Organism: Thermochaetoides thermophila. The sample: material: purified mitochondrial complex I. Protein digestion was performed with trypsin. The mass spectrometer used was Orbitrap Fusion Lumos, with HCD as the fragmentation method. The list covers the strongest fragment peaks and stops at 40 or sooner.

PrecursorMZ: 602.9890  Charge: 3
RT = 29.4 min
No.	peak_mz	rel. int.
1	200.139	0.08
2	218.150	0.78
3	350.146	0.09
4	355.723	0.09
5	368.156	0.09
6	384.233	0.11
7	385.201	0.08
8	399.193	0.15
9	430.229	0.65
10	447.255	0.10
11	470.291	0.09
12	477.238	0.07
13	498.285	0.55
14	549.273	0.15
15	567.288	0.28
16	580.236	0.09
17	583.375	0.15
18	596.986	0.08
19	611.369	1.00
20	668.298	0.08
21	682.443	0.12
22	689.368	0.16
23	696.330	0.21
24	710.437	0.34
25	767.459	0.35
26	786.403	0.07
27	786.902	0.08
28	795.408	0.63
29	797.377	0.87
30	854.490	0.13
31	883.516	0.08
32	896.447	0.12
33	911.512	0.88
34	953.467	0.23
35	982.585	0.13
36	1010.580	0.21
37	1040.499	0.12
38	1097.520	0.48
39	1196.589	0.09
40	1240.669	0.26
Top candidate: RPMIIVGSGVTEHPDAK
Confidence: very high, 99%
PTMs: none
Elemental formula: C78H131N23O24S
Monoisotopic mass: 1805.9458 Da
Matched intensity: 97%
Organism: Chaetomium thermophilum
Observed mass: 1805.945 Da
Stretches of unproven order: R1-M3, P14-D15, A16-K17
Peak labels: 218.150 y2 +AK | 430.229 y4 +PD | 567.288 y5 +H | 696.330 y6 +E | 797.377 y7 +T | 399.193 y7++ | 896.447 y8 +V | 953.467 y9 +G | 477.238 y9++ | 1040.499 y10 +S | 1097.520 y11 +G | 1196.589 y12 +V | 385.201 b3 +RPM | 498.285 b4 +I | 611.369 b5 +I | 710.437 b6 +V | 355.723 b6++ | 767.459 b7 +G | 384.233 b7++ | 854.490 b8 +S | 911.512 b9 +G | 1010.580 b10 +V | 1240.669 b12 +TE | 689.368 b13++ +H | 795.408 b15++ +PD | 200.139 y2-H2O | 447.255 b9-H2O++ | 786.403 b15-H2O++ | 786.902 b15-NH3++ | 470.291 a4 | 583.375 a5 | 682.443 a6 | 883.516 a9 | 982.585 a10 | 596.986 precursor-H2O+++ | 350.146 internal HPD | 368.156 internal TEH